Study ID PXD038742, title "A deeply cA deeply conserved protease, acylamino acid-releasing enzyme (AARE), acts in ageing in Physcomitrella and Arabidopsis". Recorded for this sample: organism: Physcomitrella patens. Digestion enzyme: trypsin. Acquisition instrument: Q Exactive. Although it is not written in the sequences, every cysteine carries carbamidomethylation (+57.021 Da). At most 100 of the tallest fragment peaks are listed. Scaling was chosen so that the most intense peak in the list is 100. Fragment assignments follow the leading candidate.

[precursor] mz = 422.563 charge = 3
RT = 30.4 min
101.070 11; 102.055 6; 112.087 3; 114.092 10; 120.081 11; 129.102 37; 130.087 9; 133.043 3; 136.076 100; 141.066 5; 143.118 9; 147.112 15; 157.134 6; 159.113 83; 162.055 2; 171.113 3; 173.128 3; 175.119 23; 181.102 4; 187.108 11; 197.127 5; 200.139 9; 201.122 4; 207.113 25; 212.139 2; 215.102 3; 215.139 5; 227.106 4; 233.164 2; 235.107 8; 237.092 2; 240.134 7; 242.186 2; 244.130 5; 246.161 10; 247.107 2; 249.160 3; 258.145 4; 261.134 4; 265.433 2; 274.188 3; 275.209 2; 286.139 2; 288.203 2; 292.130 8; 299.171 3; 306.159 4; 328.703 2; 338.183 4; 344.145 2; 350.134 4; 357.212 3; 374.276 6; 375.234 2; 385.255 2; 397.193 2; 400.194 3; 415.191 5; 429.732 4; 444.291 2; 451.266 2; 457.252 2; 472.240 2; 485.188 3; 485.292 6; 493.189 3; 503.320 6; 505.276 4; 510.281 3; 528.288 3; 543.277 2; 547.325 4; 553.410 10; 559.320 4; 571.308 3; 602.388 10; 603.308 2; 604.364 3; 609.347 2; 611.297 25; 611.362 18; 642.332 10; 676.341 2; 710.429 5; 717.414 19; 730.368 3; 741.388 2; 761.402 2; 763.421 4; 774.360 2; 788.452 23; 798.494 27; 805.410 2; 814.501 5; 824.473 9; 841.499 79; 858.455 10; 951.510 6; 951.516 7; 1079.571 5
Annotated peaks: 102.06 [imm(E)]; 129.10 [y1-18]; 130.09 [y1-17]; 136.08 [imm(Y)]; 147.11 [y1]; 159.11 [a2]; 187.11 [b2]; 244.13 [b3]; 286.14 [ADV internal]; 292.13 [GAY internal]; 344.15 [DVE internal]; 350.13 [YAD internal]; 357.21 [VEK internal]; 374.28 [y3]; 472.24 [DVEK internal]; 503.32 [y4]; 602.39 [y5]; 717.41 [y6]; 788.45 [y7]; 951.52 [y8]; 1079.57 [y10]
Likeliest peptide: SVGAYADVEKVK (confidence 99%)
PTMs: none
Elemental formula: C56H92N14O19
Theoretical neutral mass: 1264.6663 Da
Explained intensity: 42%
Cleavages seen: 9 of 11
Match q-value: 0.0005
Protein: Large ribosomal subunit protein uL4 C-terminal domain-containing protein (LOC112276035, A9RHY0)
Location: 176-187